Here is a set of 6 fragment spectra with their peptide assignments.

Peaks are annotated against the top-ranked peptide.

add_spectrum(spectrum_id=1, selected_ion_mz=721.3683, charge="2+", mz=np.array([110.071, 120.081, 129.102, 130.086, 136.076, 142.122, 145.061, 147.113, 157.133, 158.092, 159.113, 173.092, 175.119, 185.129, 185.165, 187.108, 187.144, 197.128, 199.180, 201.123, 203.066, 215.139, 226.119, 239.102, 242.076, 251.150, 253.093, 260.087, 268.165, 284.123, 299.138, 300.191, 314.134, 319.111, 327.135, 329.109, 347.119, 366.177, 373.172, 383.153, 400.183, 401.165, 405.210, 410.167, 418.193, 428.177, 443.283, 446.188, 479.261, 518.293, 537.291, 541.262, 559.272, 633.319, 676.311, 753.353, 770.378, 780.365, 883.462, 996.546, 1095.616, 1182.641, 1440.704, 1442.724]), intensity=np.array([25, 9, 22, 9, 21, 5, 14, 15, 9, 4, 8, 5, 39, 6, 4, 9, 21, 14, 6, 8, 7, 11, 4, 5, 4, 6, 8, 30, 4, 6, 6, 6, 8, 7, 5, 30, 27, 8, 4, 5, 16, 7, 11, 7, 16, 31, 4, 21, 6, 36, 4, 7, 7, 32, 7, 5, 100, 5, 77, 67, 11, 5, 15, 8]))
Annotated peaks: y1 at 175.119; y3 at 405.210; y4 at 518.293; y5 at 633.319; y6 at 770.378; y7 at 883.462; y8 at 996.546; y9 at 1095.616; y10 at 1182.641; b2 at 145.061; b3 at 260.087; b4 at 347.119; b5 at 446.188; b6 at 559.272; y1-NH3 at 158.092; y6-NH3 at 753.353; b3-H2O at 242.076; b4-H2O at 329.109; b5-H2O at 428.177; b6-H2O at 541.262; a5 at 418.193; internal SV-CO at 159.113; internal SV at 187.108; internal IT-CO at 187.144; internal IT-H2O at 197.128; internal DS at 203.066; internal IT at 215.139; internal IH at 251.150; internal HD at 253.093; internal SVI at 300.191; internal IHD at 366.177; internal IIHD at 479.261; imm(H) at 110.071
Top candidate: SGDSVIIHDITER (prob. 0.99)

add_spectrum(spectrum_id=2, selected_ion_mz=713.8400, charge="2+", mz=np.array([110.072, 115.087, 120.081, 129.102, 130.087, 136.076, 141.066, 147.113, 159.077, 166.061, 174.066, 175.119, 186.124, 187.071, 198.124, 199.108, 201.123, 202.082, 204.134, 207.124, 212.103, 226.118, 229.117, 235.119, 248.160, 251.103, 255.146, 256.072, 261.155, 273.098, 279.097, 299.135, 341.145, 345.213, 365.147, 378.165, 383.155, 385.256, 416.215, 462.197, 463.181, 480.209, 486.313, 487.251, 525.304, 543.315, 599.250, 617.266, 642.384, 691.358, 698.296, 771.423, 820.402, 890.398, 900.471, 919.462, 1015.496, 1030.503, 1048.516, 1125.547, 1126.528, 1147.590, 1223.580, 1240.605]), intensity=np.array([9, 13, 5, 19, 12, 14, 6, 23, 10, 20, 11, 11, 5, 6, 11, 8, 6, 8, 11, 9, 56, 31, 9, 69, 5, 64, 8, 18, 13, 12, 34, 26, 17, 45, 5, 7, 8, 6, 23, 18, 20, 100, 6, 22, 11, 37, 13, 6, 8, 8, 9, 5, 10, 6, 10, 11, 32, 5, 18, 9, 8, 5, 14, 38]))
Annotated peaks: y1 at 147.113; y2 at 248.160; y3 at 345.213; y5 at 543.315; y6 at 642.384; y7 at 771.423; y8 at 900.471; y9 at 1015.496; y11 at 1240.605; b2 at 187.071; y1-H2O at 129.102; y1-NH3 at 130.087; y5-H2O at 525.304; y10-H2O at 1125.547; y10-NH3 at 1126.528; y11-NH3 at 1223.580; a2 at 159.077; internal PQD at 341.145; internal PQDEEV at 698.296
Top candidate: GEPQDEEVPTPTK (prob. 0.99)

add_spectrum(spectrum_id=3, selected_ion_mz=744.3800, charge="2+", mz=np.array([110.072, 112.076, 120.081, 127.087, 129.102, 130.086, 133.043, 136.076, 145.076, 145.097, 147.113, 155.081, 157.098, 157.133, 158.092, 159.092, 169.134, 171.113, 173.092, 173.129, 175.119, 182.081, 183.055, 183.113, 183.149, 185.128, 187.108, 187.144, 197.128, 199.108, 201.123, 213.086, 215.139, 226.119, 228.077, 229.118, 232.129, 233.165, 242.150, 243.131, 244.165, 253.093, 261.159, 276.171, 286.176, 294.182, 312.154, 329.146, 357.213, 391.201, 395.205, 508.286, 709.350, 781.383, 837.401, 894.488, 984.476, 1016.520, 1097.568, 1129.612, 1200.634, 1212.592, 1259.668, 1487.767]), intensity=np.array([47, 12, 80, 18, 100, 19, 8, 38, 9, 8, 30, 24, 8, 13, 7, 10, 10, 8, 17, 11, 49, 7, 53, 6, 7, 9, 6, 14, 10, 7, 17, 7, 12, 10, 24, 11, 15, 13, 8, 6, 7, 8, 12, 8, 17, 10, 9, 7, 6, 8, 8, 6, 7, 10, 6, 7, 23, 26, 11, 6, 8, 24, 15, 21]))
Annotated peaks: y1 at 175.119; y5 at 709.350; y6 at 837.401; y7 at 984.476; y8 at 1097.568; y9 at 1212.592; b2 at 276.171; b3 at 391.201; y1-NH3 at 158.092; internal KDI at 357.213; imm(F) at 120.081; imm(Y) at 136.076
Top candidate: FKDIFQEIYER (prob. 0.98)

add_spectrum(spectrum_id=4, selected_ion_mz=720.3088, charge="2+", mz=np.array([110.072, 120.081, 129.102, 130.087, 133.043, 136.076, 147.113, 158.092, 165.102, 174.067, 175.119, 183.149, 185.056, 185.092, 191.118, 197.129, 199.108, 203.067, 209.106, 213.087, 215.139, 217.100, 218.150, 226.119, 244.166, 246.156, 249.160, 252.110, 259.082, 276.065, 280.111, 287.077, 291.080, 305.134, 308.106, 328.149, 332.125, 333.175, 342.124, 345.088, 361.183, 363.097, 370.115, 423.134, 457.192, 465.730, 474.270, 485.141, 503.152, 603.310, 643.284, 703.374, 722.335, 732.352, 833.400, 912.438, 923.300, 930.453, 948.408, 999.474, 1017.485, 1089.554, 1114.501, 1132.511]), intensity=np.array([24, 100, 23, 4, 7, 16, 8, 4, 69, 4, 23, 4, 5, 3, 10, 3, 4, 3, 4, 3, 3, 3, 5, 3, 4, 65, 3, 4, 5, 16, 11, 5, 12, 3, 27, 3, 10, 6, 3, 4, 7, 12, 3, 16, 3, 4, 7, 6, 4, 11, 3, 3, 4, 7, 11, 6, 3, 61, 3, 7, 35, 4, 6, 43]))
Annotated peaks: y1 at 175.119; y2 at 246.156; y3 at 361.183; y4 at 474.270; y5 at 603.310; y6 at 732.352; y7 at 833.400; y8 at 930.453; y8++ at 465.730; y9 at 1017.485; y10 at 1132.511; b2 at 308.106; b3 at 423.134; y1-NH3 at 158.092; y8-H2O at 912.438; y9-H2O at 999.474; y10-H2O at 1114.501; a2 at 280.111; internal DS-H2O at 185.056; internal SP at 185.092; internal PT at 199.108; internal DS at 203.067; internal C(cam)D at 276.065; internal PTE at 328.149; internal C(cam)DS-H2O at 345.088; internal C(cam)DS at 363.097; internal PTEE at 457.192; imm(F) at 120.081; imm(C(cam)) at 133.043
Top candidate: FC(cam)DSPTEELDAR (prob. 0.99)

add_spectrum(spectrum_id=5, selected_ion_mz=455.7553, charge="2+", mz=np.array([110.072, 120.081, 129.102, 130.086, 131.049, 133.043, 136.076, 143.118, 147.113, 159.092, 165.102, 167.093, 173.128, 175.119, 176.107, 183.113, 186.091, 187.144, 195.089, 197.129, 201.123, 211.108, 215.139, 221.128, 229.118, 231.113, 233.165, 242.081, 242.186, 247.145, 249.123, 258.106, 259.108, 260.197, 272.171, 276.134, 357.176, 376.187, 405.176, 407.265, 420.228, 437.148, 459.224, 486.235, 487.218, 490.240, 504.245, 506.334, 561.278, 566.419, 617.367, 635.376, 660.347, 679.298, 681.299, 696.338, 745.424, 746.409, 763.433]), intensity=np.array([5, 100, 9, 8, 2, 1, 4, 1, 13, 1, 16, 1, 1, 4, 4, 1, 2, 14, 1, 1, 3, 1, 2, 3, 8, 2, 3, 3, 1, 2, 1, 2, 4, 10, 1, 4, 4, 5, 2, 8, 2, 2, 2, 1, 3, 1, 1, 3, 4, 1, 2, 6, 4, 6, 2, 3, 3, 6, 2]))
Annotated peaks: y1 at 147.113; y2 at 260.197; y3 at 407.265; y4 at 506.334; y5 at 635.376; y6 at 763.433; b2 at 276.134; b3 at 405.176; b4 at 504.245; y1-H2O at 129.102; y1-NH3 at 130.086; y2-H2O at 242.186; y5-H2O at 617.367; y6-H2O at 745.424; y6-NH3 at 746.409; b2-NH3 at 259.108; b4-H2O at 486.235; b4-NH3 at 487.218; internal EV-CO at 201.123; internal EV-H2O at 211.108; internal EV at 229.118; internal VF at 247.145; internal QE at 258.106; internal QEV at 357.176; internal EVF at 376.187; imm(F) at 120.081
Top candidate: FQEVFLK (prob. 0.99)

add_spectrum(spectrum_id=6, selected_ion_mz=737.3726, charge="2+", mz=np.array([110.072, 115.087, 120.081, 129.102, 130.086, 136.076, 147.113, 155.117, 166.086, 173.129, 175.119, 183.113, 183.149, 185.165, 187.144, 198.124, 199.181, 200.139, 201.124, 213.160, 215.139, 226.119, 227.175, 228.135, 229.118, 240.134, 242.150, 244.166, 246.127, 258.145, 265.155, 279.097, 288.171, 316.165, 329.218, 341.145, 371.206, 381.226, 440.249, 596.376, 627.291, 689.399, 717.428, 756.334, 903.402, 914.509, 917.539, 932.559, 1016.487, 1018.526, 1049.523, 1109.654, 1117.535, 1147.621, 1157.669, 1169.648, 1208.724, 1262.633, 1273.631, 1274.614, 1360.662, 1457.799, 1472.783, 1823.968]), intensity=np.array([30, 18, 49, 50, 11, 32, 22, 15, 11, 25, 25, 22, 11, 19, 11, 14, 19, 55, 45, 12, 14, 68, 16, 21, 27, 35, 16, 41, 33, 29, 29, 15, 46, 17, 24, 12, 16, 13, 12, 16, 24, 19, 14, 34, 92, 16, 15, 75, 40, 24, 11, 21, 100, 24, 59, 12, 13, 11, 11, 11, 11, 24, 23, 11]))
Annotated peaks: y1 at 175.119; y5 at 627.291; y6 at 756.334; y7 at 903.402; y8 at 1016.487; y9 at 1117.535; y11 at 1273.631; y12 at 1360.662; b2 at 201.124; b3 at 258.145; b2-H2O at 183.113; b3-H2O at 240.134; b5-H2O at 440.249; a2 at 173.129; imm(F) at 120.081; imm(Y) at 136.076
Top candidate: LSGVTLFEMAYSR (prob. 0.99)

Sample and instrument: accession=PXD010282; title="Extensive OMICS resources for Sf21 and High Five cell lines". The study's record names Spodoptera frugiperda and Trichoplusia ni. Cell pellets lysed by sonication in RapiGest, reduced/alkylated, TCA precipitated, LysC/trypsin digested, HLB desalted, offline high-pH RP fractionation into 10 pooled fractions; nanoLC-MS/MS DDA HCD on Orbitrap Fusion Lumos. The digest was prepared with trypsin. Fragment m/z values are singly charged equivalents where a charge could be assigned, and as recorded otherwise.